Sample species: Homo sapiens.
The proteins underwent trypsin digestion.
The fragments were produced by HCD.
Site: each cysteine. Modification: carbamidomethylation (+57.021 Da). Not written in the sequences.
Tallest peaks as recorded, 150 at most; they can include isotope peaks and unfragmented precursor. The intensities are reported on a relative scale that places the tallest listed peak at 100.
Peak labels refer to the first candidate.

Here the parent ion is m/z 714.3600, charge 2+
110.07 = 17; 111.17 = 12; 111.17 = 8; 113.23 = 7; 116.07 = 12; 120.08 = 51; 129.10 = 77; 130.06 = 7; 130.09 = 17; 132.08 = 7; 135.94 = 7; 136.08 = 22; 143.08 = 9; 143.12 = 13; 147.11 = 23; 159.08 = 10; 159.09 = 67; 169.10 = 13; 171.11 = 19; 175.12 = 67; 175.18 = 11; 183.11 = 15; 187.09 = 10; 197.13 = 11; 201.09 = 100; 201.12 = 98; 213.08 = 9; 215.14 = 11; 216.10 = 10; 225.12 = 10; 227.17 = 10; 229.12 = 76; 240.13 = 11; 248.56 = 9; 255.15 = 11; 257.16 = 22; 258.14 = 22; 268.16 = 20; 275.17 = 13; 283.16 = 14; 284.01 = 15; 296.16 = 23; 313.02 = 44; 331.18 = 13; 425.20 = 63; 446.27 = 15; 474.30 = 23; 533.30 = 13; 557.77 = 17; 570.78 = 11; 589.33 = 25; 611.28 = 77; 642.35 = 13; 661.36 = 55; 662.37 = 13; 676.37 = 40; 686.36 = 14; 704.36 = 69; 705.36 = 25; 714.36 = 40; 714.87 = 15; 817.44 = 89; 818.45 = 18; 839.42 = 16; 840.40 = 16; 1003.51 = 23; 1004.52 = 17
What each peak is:
147.11,y1+
275.17,y2+
474.30,y4+
589.33,y5+
704.36,y6+
817.44,y7+
1003.51,y8+
225.12,b2+
296.16,b3+
425.20,b4+
611.28,b5+
129.10,y1-H2O+
130.09,y1-NH3+
257.16,y2-H2O+
258.14,y2-NH3+
686.36,y6-H2O+
557.77,y9-H2O++
197.13,a2+
268.16,a3+
714.36,p++
159.09,imm W
705.36,y6+ M+1
714.87,p++ M+1
818.45,y7+ M+1
1004.52,y8+ M+1
Shortlist:
1) (pyro)-QLAEWLDDAKQK (99%)
PTMs: cyclisation to pyroglutamate on the N-terminus; Molecular formula: C64H98N16O21; Calculated monoisotopic mass: 1426.7092 Da; Source protein: Liprin-alpha-3 (PPFIA3, O75145); Taxon: Homo sapiens; Measured neutral mass: 1426.705 Da